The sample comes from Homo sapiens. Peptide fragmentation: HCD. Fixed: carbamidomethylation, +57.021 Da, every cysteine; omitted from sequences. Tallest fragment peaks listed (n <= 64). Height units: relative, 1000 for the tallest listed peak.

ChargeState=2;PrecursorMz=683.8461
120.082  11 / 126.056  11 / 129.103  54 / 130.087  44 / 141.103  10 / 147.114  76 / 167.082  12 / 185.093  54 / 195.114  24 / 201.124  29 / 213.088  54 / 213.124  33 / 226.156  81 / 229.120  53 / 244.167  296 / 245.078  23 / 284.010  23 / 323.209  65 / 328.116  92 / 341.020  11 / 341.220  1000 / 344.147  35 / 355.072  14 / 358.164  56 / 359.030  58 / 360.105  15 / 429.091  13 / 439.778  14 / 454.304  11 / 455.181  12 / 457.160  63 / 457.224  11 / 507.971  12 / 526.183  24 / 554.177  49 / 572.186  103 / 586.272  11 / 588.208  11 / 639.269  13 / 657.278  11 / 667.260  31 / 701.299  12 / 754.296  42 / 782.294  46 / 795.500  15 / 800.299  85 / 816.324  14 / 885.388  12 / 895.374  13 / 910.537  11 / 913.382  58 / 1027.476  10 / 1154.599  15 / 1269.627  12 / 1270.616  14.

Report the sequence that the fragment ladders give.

The precursor ion at m/z 683.8461 carries charge 2+, so its neutral mass is 1365.678 Da.

The y series goes from the C-terminus, and its starting value is water plus a proton (19.018):
y1 147.114: +128.096 = K
y2 244.167: +97.053 = P
y3 341.220: +97.053 = P
y4 454.304: +113.084 = L/I
y(n) 795.500: +341.196 = an open gap
y(n) 910.537: +115.037 = D
y(n) 1154.599: +244.062 = perhaps D + E (order unknown)
y(n) 1269.627: +115.028 = D
Gap from the last y ion to MH+: 97.06 = P

b ladder (N-terminus first), start = proton (1.007):
b2 213.088: +212.081 = perhaps D + P (order unknown)
b3 328.116: +115.028 = D
b4 457.160: +129.044 = E
b5 572.186: +115.026 = D
b7 800.299: +228.113 = perhaps D + L/I, or E + V, or M + P (order unknown)
b8 913.382: +113.083 = L/I

These singly charged ions give only part of the sequence: PDDED[228.113]LLPPK. Mass does not tell L from I, so L stands for either.

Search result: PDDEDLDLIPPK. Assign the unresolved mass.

- LD: calculated 228.111, observed 228.113
Whole peptide: calculated 1365.666 Da, measured 1365.678.

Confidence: firm, 99%
Peak identities:
mz,ion
129.103,y1-18
130.087,y1-17
147.114,y1
185.093,a2
195.114,int(PP)
201.124,int(DL-28)
213.088,b2
226.156,y2-18
229.120,int(DL)
244.167,y2
245.078,int(DE)
323.209,y3-18
328.116,b3
341.220,y3
344.147,int(DLD)
358.164,int(EDL)
360.105,int(DDE)
454.304,y4
457.160,b4
554.177,b5-18
572.186,b5
667.260,b6-18
782.294,b7-18
795.500,y7
800.299,b7
885.388,a8
895.374,b8-18
910.537,y8
913.382,b8
1154.599,y10
1269.627,y11